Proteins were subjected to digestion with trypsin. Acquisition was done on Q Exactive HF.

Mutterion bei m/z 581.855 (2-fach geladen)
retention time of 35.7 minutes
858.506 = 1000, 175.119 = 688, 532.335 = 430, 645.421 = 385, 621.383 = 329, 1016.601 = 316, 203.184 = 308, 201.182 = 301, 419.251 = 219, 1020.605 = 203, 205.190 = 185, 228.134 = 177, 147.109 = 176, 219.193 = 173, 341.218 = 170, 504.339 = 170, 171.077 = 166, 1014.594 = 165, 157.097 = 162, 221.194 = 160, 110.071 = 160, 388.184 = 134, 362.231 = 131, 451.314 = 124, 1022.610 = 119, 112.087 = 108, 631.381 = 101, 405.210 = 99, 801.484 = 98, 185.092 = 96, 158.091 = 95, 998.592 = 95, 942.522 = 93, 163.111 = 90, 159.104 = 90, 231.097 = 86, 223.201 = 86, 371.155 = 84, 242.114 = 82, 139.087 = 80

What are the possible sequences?
[+304.2054]-GGILITER (99%)

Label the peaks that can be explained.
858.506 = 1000 unknown, 175.119 = 688 y_1, 532.335 = 430 b_3, 645.421 = 385 b_4, 621.383 = 329 unknown, 1016.601 = 316 unknown, 203.184 = 308 unknown, 201.182 = 301 unknown, 419.251 = 219 b_2, 1020.605 = 203 unknown, 205.190 = 185 unknown, 228.134 = 177 unknown, 147.109 = 176 unknown, 219.193 = 173 unknown, 341.218 = 170 unknown, 504.339 = 170 a_3, 171.077 = 166 unknown, 1014.594 = 165 unknown, 157.097 = 162 unknown, 221.194 = 160 unknown, 110.071 = 160 unknown, 388.184 = 134 y_3-NH3, 362.231 = 131 b_1, 451.314 = 124 unknown, 1022.610 = 119 unknown, 112.087 = 108 immonium R-NH3, 631.381 = 101 y_5, 405.210 = 99 y_3, 801.484 = 98 y_7, 185.092 = 96 unknown, 158.091 = 95 y_1-NH3, 998.592 = 95 unknown, 942.522 = 93 unknown, 163.111 = 90 unknown, 159.104 = 90 unknown, 231.097 = 86 unknown, 223.201 = 86 unknown, 371.155 = 84 unknown, 242.114 = 82 unknown, 139.087 = 80 unknown

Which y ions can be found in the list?
y1, y3, y5 and y7.

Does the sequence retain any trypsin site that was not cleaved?
Zero missed sites.

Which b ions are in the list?
b1, b2, b3 and b4.

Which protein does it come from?
DNA mismatch repair protein (A0A8C2NZB0), residues 220 to 227 (other genes whose proteins hold it: 5).